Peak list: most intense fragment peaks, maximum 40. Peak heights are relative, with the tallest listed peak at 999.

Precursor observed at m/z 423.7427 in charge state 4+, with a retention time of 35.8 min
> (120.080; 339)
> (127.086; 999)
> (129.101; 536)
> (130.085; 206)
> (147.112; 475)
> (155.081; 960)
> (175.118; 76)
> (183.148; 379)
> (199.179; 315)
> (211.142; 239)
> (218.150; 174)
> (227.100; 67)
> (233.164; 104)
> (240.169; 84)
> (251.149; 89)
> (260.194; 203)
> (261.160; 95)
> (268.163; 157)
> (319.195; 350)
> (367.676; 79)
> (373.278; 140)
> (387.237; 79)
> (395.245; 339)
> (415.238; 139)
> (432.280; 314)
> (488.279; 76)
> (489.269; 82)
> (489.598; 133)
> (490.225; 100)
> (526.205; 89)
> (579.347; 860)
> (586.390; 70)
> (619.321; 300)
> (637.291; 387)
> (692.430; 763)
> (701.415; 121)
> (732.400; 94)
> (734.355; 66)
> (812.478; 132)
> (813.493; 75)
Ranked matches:
1) LIHC(cam)DLKPENVLLK, probability 90%
Theoretical neutral mass: 1690.9440 Da
Precursor error: -1.4 ppm
Intensity explained: 22%
Bond coverage: 6 of 13
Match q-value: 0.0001
Protein match: Dual specificity tyrosine-phosphorylation-regulated kinase mbk-2 (mbk-2, Q9XTF3)
Organism: Caenorhabditis elegans
Observed mass: 1690.942 Da
Stretches of unproven order: L1-K7, N10-V11
Labelled peaks:
> (120.080; 339) n/a
> (127.086; 999) n/a
> (129.101; 536) y1-H2O+
> (130.085; 206) y1-NH3+
> (147.112; 475) y1+
> (155.081; 960) n/a
> (175.118; 76) n/a
> (183.148; 379) n/a
> (199.179; 315) a2+
> (211.142; 239) n/a
> (218.150; 174) n/a
> (227.100; 67) n/a
> (233.164; 104) n/a
> (240.169; 84) n/a
> (251.149; 89) n/a
> (260.194; 203) y2+
> (261.160; 95) n/a
> (268.163; 157) n/a
> (319.195; 350) n/a
> (367.676; 79) n/a
> (373.278; 140) y3+
> (387.237; 79) n/a
> (395.245; 339) n/a
> (415.238; 139) n/a
> (432.280; 314) n/a
> (488.279; 76) n/a
> (489.269; 82) b8++
> (489.598; 133) n/a
> (490.225; 100) n/a
> (526.205; 89) n/a
> (579.347; 860) n/a
> (586.390; 70) y5+
> (619.321; 300) n/a
> (637.291; 387) n/a
> (692.430; 763) n/a
> (701.415; 121) n/a
> (732.400; 94) n/a
> (734.355; 66) b6-H2O+
> (812.478; 132) y7+
> (813.493; 75) n/a

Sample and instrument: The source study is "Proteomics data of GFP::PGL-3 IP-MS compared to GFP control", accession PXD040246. The sample was prepared from Caenorhabditis elegans. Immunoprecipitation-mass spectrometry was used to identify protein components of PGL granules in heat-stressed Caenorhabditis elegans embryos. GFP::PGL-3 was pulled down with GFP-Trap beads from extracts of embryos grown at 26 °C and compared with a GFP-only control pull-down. Experimental condition: material: embryos; treatment: heat stress (26 °C); extract: GFP-Trap immunoprecipitation. For digestion, trypsin was used. MS instrument: Orbitrap Exploris 480 | fragmentation: HCD.